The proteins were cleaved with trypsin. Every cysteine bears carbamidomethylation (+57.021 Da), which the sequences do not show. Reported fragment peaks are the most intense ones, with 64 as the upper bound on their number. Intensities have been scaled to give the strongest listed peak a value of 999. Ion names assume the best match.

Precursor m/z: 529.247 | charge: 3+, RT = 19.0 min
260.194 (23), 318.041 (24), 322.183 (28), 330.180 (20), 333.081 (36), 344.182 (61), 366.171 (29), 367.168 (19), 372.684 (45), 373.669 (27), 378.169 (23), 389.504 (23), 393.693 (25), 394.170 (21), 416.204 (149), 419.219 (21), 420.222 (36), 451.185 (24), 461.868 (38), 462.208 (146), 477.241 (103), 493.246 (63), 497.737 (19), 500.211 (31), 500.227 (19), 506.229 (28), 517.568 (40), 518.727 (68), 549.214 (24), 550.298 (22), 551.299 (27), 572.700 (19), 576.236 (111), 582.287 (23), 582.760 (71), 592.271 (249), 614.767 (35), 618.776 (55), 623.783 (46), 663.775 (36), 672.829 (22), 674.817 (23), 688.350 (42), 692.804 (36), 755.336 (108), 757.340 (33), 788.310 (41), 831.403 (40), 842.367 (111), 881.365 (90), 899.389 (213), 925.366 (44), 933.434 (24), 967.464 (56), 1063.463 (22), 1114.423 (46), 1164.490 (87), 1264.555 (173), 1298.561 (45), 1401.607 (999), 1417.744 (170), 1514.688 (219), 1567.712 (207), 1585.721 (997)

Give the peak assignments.
* 1401.607 = y_12
* 1585.721 = parent
* 592.271 = y_5
* 1514.688 = y_13
* 899.389 = y_8
* 1264.555 = y_11
* 416.204 = b_8(2+)
* 576.236 = y_10(2+)
* 842.367 = y_7
* 755.336 = y_6
* 477.241 = y_4
* 881.365 = y_8-18
* 518.727 = y_9(2+)
* 344.182 = b_6(2+)
* 623.783 = y_11-18(2+)
* 372.684 = b_7(2+)
* 831.403 = b_8
* 333.081 = int DGC
* 663.775 = b_12(2+)
* 692.804 = y_12-17(2+)
* 420.222 = y_3
* 322.183 = b_3
* 378.169 = y_6(2+)
* 260.194 = y_2
* 550.298 = b_5
* 497.737 = b_9(2+)

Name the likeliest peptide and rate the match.
ALHLDHGSYDGCLK (confidence 99%)

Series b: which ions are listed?
b3, b5, b6, b7, b8, b9 and b12.

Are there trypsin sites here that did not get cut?
None were missed.

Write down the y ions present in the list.
y2, y3, y4, y5, y6, y7, y8, y9, y10, y11, y12 and y13.